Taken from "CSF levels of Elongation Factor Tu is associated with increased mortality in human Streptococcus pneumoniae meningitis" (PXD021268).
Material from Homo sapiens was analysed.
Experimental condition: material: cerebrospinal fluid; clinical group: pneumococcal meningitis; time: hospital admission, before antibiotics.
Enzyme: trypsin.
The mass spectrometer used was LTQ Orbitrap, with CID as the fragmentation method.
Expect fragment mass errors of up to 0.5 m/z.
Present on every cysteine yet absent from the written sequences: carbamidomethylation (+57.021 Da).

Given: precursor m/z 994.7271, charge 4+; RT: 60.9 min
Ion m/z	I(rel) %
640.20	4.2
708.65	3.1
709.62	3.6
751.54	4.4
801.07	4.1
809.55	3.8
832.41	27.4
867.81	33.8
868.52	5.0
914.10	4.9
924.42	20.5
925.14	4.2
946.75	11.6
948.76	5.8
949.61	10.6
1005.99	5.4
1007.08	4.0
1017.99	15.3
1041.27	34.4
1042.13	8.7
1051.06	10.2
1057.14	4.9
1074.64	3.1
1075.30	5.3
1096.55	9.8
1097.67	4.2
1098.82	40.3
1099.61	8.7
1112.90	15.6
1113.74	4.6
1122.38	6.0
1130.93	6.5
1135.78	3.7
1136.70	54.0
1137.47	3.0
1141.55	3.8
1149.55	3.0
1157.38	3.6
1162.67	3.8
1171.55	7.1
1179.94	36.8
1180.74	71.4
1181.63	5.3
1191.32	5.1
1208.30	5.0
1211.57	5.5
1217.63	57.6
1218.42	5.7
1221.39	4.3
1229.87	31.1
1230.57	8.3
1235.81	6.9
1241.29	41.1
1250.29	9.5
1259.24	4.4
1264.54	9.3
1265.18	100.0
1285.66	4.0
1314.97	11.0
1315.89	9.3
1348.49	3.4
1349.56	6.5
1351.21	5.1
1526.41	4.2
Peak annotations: 832.41 (b9-NH3 or y15++), 867.81 (y16++), 924.42 (y17++), 1041.27 (y19++), 1096.55 (y10), 1097.67 (y10 isotope), 1098.82 (y20++), 1112.90 (y31+++ or b22-H2O++), 1136.70 (y32+++), 1162.67 (b12), 1179.94 (y21++), 1217.63 (y34+++), 1229.87 (y22++), 1241.29 (y35+++), 1314.97 (y24++), 1348.49 (b14)
Assignment: AIAANEADAVTLDAGLVYDAYLAPNNLKPVVAEFYGSK with a sodium ion in place of a proton (+21.982 Da) (unlocalised) (uncertain)